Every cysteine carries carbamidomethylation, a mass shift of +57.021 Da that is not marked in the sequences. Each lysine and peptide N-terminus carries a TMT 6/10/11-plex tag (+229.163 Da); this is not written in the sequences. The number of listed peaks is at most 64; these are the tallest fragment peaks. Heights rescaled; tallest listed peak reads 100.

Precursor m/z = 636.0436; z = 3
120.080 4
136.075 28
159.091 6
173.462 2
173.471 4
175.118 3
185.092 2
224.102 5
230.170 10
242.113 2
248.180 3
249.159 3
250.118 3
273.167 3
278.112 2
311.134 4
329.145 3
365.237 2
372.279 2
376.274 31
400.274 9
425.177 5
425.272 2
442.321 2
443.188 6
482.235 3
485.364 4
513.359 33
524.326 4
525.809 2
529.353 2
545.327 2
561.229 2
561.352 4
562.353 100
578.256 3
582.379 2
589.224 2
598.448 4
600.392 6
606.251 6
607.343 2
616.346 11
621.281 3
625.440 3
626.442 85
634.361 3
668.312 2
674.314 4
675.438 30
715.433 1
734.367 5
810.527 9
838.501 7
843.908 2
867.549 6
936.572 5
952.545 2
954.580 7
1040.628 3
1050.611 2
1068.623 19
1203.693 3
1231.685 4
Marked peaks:
ion	m/z
imm Y	136.075
imm W	159.091
PS internal	185.092
PSG-H2O internal	224.102
intact tag	230.170
PSG internal	242.113
NY-CO internal	250.118
y2-NH3++	273.167
NY internal	278.112
PSGS internal	329.145
a2	372.279
y1	376.274
b2	400.274
PSGSN internal	443.188
a3	485.364
b3	513.359
y2-NH3	545.327
y2	562.353
a4	598.448
PSGSNY internal	606.251
b4	626.442
y3	675.438
b6	810.527
y4	838.501
b7	867.549
b8-H2O	936.572
y5	952.545
b8	954.580
a9	1040.628
b9-H2O	1050.611
b9	1068.623
a10	1203.693
b10	1231.685
ID: GLILPSGSNYIWK
Assignment confidence: confident
Could also be: n/a
Molecular formula: C85[13C]8H146N18[15N]2O22 | Monoisotopic mass: 1905.1130 Da | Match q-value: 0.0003 | Species: Chaetomium thermophilum | Order not fixed by the main ion series: G1-L2, P5-S6

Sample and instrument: The specimen is from Thermochaetoides thermophila. Conditions of this sample: strain: CGMCC 3.17990; material: mycelium; medium: CCM medium; time: 3 days growth; temperature: 30, 50 and 55 °C mixed in one TMT set; fraction: 17. The peptides come from proteins digested with trypsin. Spectra from Q Exactive Plus, fragmentation method HCD.